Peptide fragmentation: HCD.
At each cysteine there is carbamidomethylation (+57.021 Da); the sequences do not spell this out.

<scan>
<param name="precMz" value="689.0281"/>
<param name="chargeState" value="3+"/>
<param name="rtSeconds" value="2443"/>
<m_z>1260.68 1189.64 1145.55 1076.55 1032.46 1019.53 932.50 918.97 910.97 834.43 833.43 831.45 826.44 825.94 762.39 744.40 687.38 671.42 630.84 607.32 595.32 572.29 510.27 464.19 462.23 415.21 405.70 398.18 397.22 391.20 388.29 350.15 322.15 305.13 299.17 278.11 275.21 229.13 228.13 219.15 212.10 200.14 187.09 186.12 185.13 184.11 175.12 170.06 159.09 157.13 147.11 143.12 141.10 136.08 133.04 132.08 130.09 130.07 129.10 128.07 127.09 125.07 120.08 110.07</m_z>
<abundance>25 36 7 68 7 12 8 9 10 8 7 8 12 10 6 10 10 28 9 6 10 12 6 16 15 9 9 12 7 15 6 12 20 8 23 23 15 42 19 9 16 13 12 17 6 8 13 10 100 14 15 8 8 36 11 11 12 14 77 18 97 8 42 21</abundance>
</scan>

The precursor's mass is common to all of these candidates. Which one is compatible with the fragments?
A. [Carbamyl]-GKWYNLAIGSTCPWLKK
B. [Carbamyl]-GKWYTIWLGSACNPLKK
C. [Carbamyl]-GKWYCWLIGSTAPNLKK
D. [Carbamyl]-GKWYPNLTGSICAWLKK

A, sequence [Carbamyl]-GKWYNLAIGSTCPWLKK.

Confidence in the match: 99%
Marked peaks: 159.09 -> imm W, 129.10 -> y1-H2O, 1076.55 -> y9, 229.13 -> b2, 136.08 -> imm Y, 1189.64 -> y10, 671.42 -> y5, 1260.68 -> y11, 278.11 -> int. YN, 299.17 -> int. NLA, 322.15 -> int. WY-CO, 228.13 -> int. NL, 464.19 -> int. WYN, 212.10 -> b2-NH3, 462.23 -> int. YNLA, 275.21 -> y2, 391.20 -> int. YNL, 147.11 -> y1, 157.13 -> int. LA-CO, 200.14 -> int. NL-CO, 350.15 -> int. WY, 1019.53 -> y8, 130.09 -> y1-NH3, 398.18 -> b3-NH3, 133.04 -> imm C(cam), 687.38 -> y12 2+, 744.40 -> y13 2+, 825.94 -> y14 2+, 595.32 -> y10 2+, 415.21 -> b3, 918.97 -> y15 2+, 630.84 -> y11 2+, 831.45 -> y6, 932.50 -> y7, 397.22 -> int. PWL, 388.29 -> y3, 185.13 -> int. LA, 510.27 -> y8 2+